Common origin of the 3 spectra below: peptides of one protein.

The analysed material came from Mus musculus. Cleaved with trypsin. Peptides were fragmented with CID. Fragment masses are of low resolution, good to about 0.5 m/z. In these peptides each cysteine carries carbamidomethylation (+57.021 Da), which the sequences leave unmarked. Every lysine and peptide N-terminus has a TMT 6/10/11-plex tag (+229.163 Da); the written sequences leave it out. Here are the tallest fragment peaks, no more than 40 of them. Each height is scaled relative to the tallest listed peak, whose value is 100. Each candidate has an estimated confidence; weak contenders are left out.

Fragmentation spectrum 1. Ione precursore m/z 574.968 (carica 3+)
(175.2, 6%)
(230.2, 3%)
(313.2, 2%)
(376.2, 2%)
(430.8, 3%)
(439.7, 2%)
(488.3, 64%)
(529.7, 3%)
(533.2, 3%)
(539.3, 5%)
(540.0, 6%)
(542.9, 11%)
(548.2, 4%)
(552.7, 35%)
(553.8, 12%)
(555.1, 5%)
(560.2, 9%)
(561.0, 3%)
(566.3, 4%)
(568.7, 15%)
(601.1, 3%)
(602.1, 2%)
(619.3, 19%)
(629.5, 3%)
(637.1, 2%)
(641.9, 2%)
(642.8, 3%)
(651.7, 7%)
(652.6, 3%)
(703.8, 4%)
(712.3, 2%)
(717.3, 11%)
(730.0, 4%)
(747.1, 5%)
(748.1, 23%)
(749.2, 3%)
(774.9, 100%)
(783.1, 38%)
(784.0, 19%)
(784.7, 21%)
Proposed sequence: SWKDEPTMDR
Confidence in the match: almost certain, 99%
Annotation:
* 175.2 = y1
* 430.8 = b3²⁺
* 488.3 = b4²⁺
* 552.7 = b5²⁺
* 619.3 = y5
* 703.8 = y9²⁺
* 717.3 = b8²⁺
* 748.1 = y6
* 749.2 = y6 isotope
* 774.9 = b9²⁺

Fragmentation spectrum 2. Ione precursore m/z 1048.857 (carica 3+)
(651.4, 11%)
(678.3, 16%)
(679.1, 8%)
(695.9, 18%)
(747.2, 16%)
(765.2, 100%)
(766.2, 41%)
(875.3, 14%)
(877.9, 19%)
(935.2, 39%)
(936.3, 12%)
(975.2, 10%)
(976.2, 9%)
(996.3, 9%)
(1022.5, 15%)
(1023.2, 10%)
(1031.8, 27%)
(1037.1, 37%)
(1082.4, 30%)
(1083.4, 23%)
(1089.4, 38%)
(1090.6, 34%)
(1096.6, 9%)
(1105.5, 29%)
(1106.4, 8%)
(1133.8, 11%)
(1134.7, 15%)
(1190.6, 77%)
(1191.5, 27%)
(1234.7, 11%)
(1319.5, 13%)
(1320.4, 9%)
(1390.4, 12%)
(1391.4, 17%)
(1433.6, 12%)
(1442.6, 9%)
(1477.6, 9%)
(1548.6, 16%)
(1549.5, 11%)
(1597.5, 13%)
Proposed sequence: EFLQGATITEASAGNDDIFGLSTDSLSR
Confidence in the match: almost certain, 99%
Annotation:
* 678.3 = y6
* 679.1 = y6 isotope
* 747.2 = b4
* 765.2 = y7
* 766.2 = y7 isotope
* 875.3 = b6
* 877.9 = y17²⁺
* 935.2 = y9
* 936.3 = y9 isotope
* 975.2 = b17²⁺
* 1031.8 = b18²⁺
* 1082.4 = y10
* 1083.4 = y10 isotope
* 1089.4 = b8
* 1096.6 = b19-H2O²⁺
* 1105.5 = b19²⁺
* 1133.8 = b20²⁺
* 1190.6 = b21²⁺ or b9
* 1319.5 = b10
* 1320.4 = b10 isotope
* 1390.4 = b11
* 1477.6 = b12
* 1548.6 = b13
* 1549.5 = b13 isotope

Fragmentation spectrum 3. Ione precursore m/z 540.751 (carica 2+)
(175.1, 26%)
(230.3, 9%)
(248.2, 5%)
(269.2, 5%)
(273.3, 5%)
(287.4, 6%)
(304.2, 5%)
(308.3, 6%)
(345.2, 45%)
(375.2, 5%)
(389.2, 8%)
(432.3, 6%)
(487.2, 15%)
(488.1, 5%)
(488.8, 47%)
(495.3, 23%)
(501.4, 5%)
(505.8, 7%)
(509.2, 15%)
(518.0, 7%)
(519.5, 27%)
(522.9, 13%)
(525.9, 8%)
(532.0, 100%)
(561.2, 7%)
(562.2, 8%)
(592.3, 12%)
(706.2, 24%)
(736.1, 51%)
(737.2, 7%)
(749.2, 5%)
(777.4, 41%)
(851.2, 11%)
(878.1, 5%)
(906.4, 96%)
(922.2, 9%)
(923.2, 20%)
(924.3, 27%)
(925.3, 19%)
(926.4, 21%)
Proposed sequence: DSCNAER
Confidence in the match: almost certain, 99%
Annotation:
* 175.1 = y1
* 304.2 = y2
* 345.2 = b1
* 375.2 = y3
* 432.3 = b2
* 532.0 = p-H2O²⁺
* 592.3 = b3
* 706.2 = b4
* 736.1 = y6
* 737.2 = y6 isotope
* 777.4 = b5
* 906.4 = b6

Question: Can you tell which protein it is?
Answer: Rab-3A-interacting protein (Rab3ip, Q68EF0).

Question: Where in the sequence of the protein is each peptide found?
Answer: DSCNAER (110-116), EFLQGATITEASAGNDDIFGLSTDSLSR (117-144), SWKDEPTMDR (275-284).

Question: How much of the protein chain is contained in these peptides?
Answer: Of 428 residues, they cover 45 (11%).